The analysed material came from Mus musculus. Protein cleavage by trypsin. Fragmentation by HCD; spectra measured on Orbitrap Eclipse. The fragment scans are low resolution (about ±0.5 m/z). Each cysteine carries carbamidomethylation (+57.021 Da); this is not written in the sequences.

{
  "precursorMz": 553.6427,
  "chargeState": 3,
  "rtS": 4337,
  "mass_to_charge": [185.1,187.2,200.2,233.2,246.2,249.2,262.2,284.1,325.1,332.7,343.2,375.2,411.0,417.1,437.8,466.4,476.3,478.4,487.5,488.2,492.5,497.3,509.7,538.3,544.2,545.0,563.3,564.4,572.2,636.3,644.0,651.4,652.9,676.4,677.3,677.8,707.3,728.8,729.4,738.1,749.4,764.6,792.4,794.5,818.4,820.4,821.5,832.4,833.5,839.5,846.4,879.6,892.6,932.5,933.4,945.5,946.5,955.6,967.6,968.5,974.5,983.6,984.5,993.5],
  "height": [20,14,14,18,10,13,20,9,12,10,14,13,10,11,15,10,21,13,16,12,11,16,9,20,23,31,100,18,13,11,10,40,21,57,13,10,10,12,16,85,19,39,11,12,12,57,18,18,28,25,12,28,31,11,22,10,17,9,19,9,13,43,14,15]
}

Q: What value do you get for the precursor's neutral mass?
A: 1657.906 Da, obtained as 3 × (m/z − 1.00728).

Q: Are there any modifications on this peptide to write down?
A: Modifications to report: none.

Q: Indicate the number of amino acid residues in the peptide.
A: Length: 16 residues.

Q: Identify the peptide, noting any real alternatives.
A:
1. ALLGHSLGAYISTLDK | 99%

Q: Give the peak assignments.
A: 185.1 -> b2 | 262.2 -> y2 | 375.2 -> b8++ or y3 | 411.0 -> b9++ | 476.3 -> y4 | 492.5 -> b10++ or y14+++ | 563.3 -> y5 | 564.4 -> y5 isotope | 652.9 -> y12++ | 676.4 -> y6 | 677.3 -> y6 isotope | 738.1 -> y14++ | 749.4 -> b8 | 794.5 -> y15++ | 820.4 -> b9 | 839.5 -> y7 | 967.6 -> y9 | 968.5 -> y9 isotope | 983.6 -> b10 | 984.5 -> b10 isotope